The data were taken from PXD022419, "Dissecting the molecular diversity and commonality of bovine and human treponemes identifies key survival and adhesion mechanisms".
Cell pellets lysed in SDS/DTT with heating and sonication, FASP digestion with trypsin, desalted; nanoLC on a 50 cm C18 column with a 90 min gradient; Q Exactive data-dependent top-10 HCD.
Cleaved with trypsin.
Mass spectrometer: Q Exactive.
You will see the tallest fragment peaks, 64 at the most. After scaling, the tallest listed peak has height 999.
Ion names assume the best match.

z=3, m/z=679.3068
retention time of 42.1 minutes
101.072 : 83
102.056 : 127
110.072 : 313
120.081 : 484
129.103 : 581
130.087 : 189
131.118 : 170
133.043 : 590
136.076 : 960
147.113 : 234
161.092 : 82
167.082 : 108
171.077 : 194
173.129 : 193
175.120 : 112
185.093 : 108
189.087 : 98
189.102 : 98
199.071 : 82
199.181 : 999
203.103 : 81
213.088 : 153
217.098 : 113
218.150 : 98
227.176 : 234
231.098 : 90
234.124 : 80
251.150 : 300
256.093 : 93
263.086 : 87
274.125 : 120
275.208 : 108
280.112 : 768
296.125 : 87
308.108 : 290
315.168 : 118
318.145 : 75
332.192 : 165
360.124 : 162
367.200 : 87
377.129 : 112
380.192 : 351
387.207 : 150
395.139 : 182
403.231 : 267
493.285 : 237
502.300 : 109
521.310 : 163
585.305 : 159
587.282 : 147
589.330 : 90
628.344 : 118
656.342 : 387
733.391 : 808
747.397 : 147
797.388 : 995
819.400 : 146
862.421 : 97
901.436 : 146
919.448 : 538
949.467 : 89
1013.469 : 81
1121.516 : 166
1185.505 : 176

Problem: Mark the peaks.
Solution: 147.113 (y1) | 275.208 (y2) | 585.305 (y4) | 797.388 (y6) | 1013.469 (y8) | 1185.505 (y10) | 227.176 (b2) | 387.207 (b3) | 129.103 (y1-H2O) | 130.087 (y1-NH3) | 521.310 (y4-CH4SO) | 733.391 (y6-CH4SO) | 949.467 (y8-CH4SO) | 1121.516 (y10-CH4SO) | 199.181 (a2) | 360.124 (internal PDM(+15.99)) | 377.129 (internal C(+57.02)FS-H2O) | 395.139 (internal C(+57.02)FS) | 102.056 (imm(E)) | 120.081 (imm(F)) | 133.043 (imm(C(cam))) | 136.076 (imm(Y))

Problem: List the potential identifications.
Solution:
1) ILC(+57.02)FSTEGDTDPDM(+15.99)YKK (firm)

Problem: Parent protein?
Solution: Diaminopropionate ammonia-lyase (HMPREF9195_01607, A0AA87TG86, Treponema medium), residues 377 to 393.

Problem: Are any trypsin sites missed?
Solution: 1 skipped, after K16.

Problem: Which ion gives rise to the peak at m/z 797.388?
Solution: m/z 797.388 is assigned as y6, that is, the last 6 residues (PDMYKK), charge 1+.

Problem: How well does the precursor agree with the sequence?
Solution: The calculated value is m/z 679.3044, and the resulting error is +3.5 ppm.